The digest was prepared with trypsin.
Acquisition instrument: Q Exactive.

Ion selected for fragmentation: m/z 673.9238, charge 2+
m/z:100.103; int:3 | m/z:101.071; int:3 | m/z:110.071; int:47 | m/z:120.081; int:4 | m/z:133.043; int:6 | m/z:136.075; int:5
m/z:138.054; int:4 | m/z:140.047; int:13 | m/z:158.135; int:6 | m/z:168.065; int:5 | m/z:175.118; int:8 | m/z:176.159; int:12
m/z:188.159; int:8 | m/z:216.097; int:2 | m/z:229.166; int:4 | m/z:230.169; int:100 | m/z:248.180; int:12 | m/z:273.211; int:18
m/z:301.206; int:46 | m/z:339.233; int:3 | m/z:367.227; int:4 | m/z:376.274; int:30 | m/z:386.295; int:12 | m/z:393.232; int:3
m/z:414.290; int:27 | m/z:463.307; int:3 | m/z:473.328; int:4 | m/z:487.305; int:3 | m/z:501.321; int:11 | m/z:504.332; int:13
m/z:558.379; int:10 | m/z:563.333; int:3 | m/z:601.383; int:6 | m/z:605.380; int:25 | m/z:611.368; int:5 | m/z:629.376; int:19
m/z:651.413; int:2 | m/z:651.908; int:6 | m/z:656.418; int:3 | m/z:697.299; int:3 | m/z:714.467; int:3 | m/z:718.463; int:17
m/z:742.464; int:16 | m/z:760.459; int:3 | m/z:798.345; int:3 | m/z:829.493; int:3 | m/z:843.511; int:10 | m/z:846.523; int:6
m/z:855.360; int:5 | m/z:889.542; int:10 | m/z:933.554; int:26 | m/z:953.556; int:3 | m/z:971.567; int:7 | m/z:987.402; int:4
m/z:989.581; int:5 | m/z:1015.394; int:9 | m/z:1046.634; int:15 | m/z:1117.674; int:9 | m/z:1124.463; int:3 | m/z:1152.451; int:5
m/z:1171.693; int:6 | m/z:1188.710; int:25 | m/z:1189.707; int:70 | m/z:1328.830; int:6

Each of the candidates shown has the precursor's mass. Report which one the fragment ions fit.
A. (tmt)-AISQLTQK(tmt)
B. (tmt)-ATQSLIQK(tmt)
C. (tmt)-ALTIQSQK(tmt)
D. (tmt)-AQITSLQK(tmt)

Result: A, (tmt)-AISQLTQK(tmt).

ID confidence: very high, 99%
Labelled peaks: 230.17 whole tag | 301.21 b1 | 376.27 y1 | 414.29 b2 | 933.55 y6 | 605.38 y3 | 629.38 b4 | 273.21 a1 | 718.46 y4 | 742.46 b5 | 1046.63 y7 | 504.33 y2 | 386.30 a2 | 501.32 b3 | 843.51 b6 | 971.57 b7 | 601.38 a4 | 846.52 y5 | 611.37 b4-H2O | 473.33 a3 | 101.07 immonium Q | 487.31 y2-NH3 | 829.49 y5-NH3 | 714.47 a5 | 953.56 b7-H2O | 216.10 internal-SQ